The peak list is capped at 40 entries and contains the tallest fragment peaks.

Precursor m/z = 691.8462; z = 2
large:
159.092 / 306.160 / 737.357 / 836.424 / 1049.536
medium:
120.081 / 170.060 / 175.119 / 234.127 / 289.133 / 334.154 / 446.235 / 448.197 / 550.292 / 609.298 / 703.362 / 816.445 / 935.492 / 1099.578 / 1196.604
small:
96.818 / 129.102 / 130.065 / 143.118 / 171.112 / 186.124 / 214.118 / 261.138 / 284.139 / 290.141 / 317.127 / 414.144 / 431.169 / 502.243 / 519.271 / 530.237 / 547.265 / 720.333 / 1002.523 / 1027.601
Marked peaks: 175.119 -> y1 +R; 446.235 -> y4 +GVD; 609.298 -> y5 +Y; 737.357 -> y6 +Q; 836.424 -> y7 +V; 935.492 -> y8 +V; 1049.536 -> y9 +N; 1196.604 -> y10 +F; 334.154 -> b2 +WF; 448.197 -> b3 +N; 547.265 -> b4 +V; 720.333 -> y6-NH3; 431.169 -> b3-NH3; 530.237 -> b4-NH3; 306.160 -> a2; 519.271 -> a4; 186.124 -> internal NV-CO; 214.118 -> internal NV; 120.081 -> imm(F); 159.092 -> imm(W)
Ranking: {"WFNVVQYGVDR": "99%"}
Modified residues: none
Formula: C65H91N17O17
Calculated monoisotopic mass: 1381.6779 Da
Mass error: -0.0 ppm
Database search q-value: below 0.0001
Observed mass: 1381.678 Da
Residues whose order the peaks leave open: G8-D10

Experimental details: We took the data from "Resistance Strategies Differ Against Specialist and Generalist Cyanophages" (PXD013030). Recorded for this sample: organism: Synechococcus; treatment: uninfected. Proteolysis: trypsin. The peptide ions were fragmented by HCD; the mass spectrometer was Q Exactive.